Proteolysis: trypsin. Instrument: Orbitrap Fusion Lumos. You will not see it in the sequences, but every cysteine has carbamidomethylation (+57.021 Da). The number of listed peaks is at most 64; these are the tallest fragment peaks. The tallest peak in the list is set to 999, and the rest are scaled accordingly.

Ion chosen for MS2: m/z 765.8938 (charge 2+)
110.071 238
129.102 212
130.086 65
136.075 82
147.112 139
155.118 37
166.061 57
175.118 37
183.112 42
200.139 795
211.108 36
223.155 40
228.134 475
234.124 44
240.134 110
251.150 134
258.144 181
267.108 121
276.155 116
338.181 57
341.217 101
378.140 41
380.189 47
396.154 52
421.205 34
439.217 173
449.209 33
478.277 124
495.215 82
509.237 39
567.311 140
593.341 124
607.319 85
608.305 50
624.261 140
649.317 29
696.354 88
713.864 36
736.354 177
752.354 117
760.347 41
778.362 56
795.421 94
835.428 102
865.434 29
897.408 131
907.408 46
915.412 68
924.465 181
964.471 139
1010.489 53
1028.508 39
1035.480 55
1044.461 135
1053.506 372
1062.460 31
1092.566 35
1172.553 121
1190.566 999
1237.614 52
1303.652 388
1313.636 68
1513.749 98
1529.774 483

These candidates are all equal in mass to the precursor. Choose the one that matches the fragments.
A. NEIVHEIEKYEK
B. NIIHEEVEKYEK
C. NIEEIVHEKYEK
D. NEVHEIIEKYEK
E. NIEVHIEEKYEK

Choice B (NIIHEEVEKYEK). The b and y ions that match come to 8 for A, 18 for B, 10 for C, 8 for D and 10 for E.

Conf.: secure
Explained peaks: 110.07 immonium H | 129.10 y1-H2O | 130.09 y1-NH3 | 136.08 immonium Y | 147.11 y1 | 200.14 a2 | 211.11 b2-NH3 | 223.16 int IH-CO | 228.13 b2 | 251.15 int IH | 258.14 y2-H2O | 267.11 int HE | 276.16 y2 | 341.22 b3 | 380.19 int IHE | 421.21 y3-H2O | 439.22 y3 | 478.28 b4 | 495.22 int HEEV | 509.24 int IHEE | 567.31 y4 | 607.32 b5 | 696.35 y5 | 736.35 b6 | 795.42 y6 | 835.43 b7 | 924.47 y7 | 964.47 b8 | 1053.51 y8 | 1092.57 b9 | 1172.55 y9-H2O | 1190.57 y9 | 1237.61 b10-H2O | 1303.65 y10